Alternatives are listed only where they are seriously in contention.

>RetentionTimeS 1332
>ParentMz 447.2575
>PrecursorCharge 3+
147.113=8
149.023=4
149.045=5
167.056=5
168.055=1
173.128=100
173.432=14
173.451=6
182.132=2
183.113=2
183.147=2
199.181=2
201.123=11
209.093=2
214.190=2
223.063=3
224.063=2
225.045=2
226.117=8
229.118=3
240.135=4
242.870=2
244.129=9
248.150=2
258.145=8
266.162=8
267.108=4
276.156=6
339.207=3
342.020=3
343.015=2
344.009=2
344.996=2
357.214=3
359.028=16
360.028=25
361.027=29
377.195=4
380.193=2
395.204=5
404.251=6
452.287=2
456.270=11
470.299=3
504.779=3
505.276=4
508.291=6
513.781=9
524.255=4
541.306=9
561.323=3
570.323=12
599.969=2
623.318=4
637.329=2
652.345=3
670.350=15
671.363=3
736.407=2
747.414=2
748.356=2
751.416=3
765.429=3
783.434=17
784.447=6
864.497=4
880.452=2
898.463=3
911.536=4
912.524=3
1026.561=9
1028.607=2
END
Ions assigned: 147.113 = y1+ +K | 276.156 = y2+ +E | 404.251 = y3+ +K | 541.306 = y4+ +H | 670.350 = y5+ +E | 783.434 = y6+ +I | 911.536 = y7+ +K | 456.270 = y7++ | 1026.561 = y8+ +D | 513.781 = y8++ | 570.323 = y9++ +I | 201.123 = b2+ +SI | 258.145 = y2-H2O+ | 652.345 = y5-H2O+ | 765.429 = y6-H2O+ | 504.779 = y8-H2O++ | 505.276 = y8-NH3++ | 561.323 = y9-H2O++ | 183.113 = b2-H2O+ | 173.128 = a2+ | 229.118 = internal ID | 244.129 = internal DK | 266.162 = internal HK | 267.108 = internal EH | 357.214 = internal IDK | 377.195 = internal EHK-H2O | 380.193 = internal IEH | 395.204 = internal EHK | 470.299 = internal IIDK | 508.291 = internal KIEH
Peptide matches: {"SIIDKIEHKEK": 0.99}
Matched intensity: 60%
Protein's organism: Clostridioides difficile
Precursor neutral mass: 1338.751 Da
Residues the ladder does not order: S1-I2

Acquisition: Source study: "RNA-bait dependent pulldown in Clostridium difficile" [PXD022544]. The sample under study is from Clostridioides difficile 630. The protein sample was treated with trypsin for digestion. Data were collected with HCD fragmentation on Orbitrap Fusion.